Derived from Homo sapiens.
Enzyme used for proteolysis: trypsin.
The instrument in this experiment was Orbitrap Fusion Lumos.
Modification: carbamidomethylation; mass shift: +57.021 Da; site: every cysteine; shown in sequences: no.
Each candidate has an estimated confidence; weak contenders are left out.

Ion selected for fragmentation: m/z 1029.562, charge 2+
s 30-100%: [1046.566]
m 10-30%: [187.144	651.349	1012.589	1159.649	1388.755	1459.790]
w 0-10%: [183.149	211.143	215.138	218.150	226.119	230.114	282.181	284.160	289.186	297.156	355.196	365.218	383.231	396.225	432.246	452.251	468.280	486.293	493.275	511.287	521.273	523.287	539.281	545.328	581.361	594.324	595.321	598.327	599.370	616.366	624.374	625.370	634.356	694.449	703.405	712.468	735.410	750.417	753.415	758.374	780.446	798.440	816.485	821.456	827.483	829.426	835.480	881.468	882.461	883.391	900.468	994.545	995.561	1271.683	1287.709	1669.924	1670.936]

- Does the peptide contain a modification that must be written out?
  No, nothing to report.

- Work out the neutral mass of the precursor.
  Neutral mass = 2 × (m/z − 1.00728) = 2057.109 Da.

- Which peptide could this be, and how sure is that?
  {"TISSPLATQIPQAVGAAYAAK": "99%"}

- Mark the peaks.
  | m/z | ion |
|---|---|
| 218.15 | y2 |
| 289.19 | y3 |
| 452.25 | y4 |
| 523.29 | y5 |
| 594.32 | y6 |
| 651.35 | y7 |
| 750.42 | y8 |
| 821.46 | y9 |
| 1046.57 | y11 |
| 1159.65 | y12 |
| 1287.71 | y13 |
| 1388.76 | y14 |
| 1459.79 | y15 |
| 1669.92 | y17 |
| 835.48 | y17²⁺ |
| 215.14 | b2 |
| 284.16 | b3-H2O |
| 753.42 | b8-H2O |
| 881.47 | b9-H2O |
| 882.46 | b9-NH3 |
| 994.55 | b10-H2O |
| 187.14 | a2 |
| 183.15 | int. PL-CO |
| 211.14 | int. PL |
| 226.12 | int. PQ |
| 230.11 | int. TQ |
| 282.18 | int. PLA |
| 297.16 | int. PQA |
| 383.23 | int. PLAT |
| 396.23 | int. PQAV |
| 511.29 | int. PLATQ |
| 624.37 | int. PLATQI |
| 1670.94 | y17 13C |